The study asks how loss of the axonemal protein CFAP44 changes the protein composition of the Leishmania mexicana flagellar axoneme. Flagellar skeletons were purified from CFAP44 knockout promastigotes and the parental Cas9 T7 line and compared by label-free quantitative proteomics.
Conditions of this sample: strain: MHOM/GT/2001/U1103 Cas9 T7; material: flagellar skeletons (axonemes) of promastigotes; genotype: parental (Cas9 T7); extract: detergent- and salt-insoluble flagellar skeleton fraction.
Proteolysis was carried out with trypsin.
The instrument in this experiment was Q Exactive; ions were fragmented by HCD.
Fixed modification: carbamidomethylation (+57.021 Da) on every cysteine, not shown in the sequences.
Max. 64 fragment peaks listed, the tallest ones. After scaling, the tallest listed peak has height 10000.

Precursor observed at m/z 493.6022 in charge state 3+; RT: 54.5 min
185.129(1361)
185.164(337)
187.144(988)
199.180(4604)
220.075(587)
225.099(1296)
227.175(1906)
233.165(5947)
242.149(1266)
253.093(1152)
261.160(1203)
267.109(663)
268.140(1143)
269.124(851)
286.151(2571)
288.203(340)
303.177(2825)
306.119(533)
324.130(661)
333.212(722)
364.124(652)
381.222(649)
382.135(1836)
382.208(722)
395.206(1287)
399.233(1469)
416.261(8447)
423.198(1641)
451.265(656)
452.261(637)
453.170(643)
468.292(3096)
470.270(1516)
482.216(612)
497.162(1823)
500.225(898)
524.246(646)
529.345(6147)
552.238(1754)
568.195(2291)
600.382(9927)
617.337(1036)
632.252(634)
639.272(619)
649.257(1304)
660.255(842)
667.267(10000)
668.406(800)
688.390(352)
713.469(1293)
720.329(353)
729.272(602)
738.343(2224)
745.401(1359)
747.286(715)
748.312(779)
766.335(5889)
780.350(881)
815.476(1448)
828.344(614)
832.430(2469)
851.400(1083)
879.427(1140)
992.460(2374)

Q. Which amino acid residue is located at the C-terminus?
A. That is arginine (R).

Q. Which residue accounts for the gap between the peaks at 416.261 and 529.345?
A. That is a gap of 113.084, so it matches leucine or isoleucine (L/I) (residue mass 113.084).

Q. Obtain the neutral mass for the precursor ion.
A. Evaluating 3 × (m/z − 1.00728) gives 1477.785 Da.

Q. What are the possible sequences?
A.
1. VADHEDVLAILQR, probability 0.99

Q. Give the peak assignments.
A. [(185.129, "internal LA"), (199.180, "internal IL-28"), (225.099, "internal DH-28"), (227.175, "internal IL"), (242.149, "internal LQ"), (253.093, "internal DH"), (267.109, "internal HE"), (286.151, "y2-17"), (303.177, "y2"), (324.130, "internal ADH"), (364.124, "internal DHE-18"), (382.135, "internal DHE"), (395.206, "a4"), (399.233, "y3-17"), (416.261, "y3"), (423.198, "b4"), (453.170, "internal ADHE"), (497.162, "internal DHED"), (524.246, "a5"), (529.345, "y4"), (552.238, "b5"), (600.382, "y5"), (639.272, "a6"), (649.257, "b6-18"), (667.267, "b6"), (713.469, "y6"), (738.343, "a7"), (766.335, "b7"), (879.427, "b8")]

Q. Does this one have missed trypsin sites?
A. Zero missed sites.

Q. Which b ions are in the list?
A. b4, b5, b6, b7 and b8.